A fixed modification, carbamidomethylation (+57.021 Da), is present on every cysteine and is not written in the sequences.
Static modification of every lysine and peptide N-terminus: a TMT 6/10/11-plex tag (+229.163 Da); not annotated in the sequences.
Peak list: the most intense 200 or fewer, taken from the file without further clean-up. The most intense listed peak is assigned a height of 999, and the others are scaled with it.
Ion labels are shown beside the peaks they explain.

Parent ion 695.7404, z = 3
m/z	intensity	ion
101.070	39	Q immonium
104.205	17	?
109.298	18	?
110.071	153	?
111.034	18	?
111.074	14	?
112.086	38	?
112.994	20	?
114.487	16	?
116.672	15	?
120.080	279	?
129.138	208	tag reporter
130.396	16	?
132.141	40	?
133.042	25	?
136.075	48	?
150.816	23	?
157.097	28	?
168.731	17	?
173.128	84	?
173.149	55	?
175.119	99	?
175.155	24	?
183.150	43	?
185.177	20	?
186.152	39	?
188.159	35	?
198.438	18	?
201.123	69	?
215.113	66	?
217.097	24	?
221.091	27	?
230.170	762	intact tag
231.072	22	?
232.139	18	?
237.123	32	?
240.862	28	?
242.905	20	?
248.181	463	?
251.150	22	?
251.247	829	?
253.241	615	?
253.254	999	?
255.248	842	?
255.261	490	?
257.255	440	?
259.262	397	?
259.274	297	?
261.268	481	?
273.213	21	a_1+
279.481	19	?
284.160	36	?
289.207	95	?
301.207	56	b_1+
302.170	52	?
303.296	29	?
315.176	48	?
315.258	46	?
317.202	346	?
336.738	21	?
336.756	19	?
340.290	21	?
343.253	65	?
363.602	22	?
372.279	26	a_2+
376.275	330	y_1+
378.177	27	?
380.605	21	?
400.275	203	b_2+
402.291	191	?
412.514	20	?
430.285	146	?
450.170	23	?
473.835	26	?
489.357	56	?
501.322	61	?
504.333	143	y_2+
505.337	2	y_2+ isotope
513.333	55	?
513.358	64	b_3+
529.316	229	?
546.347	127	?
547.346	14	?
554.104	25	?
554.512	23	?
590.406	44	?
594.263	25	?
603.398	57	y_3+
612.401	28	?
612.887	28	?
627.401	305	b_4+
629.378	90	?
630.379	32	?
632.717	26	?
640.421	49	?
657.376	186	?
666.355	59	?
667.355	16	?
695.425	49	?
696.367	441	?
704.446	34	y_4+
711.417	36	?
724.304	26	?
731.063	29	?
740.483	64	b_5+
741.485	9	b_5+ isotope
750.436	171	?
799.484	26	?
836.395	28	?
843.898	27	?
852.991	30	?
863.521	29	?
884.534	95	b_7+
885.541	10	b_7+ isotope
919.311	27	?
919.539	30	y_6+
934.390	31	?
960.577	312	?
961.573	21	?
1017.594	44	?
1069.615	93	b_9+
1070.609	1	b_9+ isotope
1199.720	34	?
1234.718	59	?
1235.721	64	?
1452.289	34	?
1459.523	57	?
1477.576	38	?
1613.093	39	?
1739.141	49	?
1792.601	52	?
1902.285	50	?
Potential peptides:
#1 AVLNLSGANPSQTVQK: strong, 90%
Modified residues: only the fixed ones; Elemental formula: C85[13C]8H159N23[15N]2O28; Calculated monoisotopic mass: 2084.1995 Da; Error: -0.1 ppm; Bond coverage: 12 of 15; Observed mass: 2084.199 Da; Order taken from the database: S6-G7, A8-N9, S11-Q12

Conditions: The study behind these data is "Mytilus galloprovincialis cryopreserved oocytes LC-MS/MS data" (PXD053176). The sample material stems from Mytilus galloprovincialis. Conditions of this sample: material: oocytes; multiplexed conditions: seawater control, DMSO 1.5 M, ethylene glycol 1.5 M, each cryoprotectant with flash freezing or monitored slow freezing; fraction: 7. Digestion: trypsin. These spectra were measured on LTQ Orbitrap Elite.